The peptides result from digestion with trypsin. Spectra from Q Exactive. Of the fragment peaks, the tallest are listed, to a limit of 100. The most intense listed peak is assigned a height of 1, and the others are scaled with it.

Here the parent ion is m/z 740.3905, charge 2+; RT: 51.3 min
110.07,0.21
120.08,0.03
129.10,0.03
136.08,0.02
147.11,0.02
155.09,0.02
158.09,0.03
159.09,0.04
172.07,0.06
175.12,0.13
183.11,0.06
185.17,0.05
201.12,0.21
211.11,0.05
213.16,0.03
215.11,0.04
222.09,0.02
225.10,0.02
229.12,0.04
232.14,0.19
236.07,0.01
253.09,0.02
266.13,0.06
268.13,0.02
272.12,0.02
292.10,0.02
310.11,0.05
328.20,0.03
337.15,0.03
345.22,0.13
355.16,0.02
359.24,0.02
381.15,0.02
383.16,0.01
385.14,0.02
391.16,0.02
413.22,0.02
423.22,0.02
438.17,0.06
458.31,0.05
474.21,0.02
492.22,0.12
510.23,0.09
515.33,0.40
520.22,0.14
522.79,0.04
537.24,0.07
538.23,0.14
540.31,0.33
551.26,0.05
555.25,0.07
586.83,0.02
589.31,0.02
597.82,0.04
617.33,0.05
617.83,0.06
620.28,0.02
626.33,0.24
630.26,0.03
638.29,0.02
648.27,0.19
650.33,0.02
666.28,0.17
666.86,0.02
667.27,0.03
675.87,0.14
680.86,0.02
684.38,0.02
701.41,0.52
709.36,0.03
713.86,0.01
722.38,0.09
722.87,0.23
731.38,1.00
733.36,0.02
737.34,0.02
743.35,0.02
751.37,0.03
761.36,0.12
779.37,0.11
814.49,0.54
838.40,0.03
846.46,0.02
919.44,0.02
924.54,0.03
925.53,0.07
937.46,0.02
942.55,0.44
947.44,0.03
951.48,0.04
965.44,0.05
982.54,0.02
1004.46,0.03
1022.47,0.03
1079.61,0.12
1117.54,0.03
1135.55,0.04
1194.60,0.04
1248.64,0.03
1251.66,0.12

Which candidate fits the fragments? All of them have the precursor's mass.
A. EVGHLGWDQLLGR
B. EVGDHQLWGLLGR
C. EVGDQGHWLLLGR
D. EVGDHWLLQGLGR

B
Match counts for b and y ions: 15 for A, 22 for B, 15 for C and 15 for D.

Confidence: very strong, 99%
Matched peaks: 110.07 is Imm-H, 158.09 is y1-NH3, 159.09 is Imm-W, 175.12 is y1, 201.12 is a2, 211.11 is b2-H2O, 215.11 is y2-NH3, 225.10 is internal DH-CO, 229.12 is b2, 232.14 is y2, 253.09 is internal DH, 266.13 is internal HQ, 268.13 is b3-H2O, 272.12 is internal VGD, 310.11 is internal GDH, 328.20 is y3-NH3, 345.22 is y3, 381.15 is internal DHQ, 383.16 is b4-H2O, 438.17 is internal GDHQ, 458.31 is y4, 510.23 is a5, 515.33 is y5, 520.22 is b5-H2O, 538.23 is b5, 540.31 is y9 2+, 589.31 is y10-NH3 2+, 597.82 is y10 2+, 617.33 is y11-H2O 2+, 617.83 is y11-NH3 2+, 626.33 is y11 2+, 638.29 is a6, 648.27 is b6-H2O, 666.28 is b6, 666.86 is y12-H2O 2+, 675.87 is y12 2+, 684.38 is y6-NH3, 701.41 is y6, 731.38 is precursor-H2O 2+, 751.37 is a7, 761.36 is b7-H2O, 779.37 is b7, 814.49 is y7, 925.53 is y8-NH3, 937.46 is a8, 942.55 is y8, 947.44 is b8-H2O, 965.44 is b8, 1004.46 is b9-H2O, 1022.47 is b9, 1079.61 is y9, 1117.54 is b10-H2O, 1135.55 is b10, 1248.64 is b11, 1251.66 is y11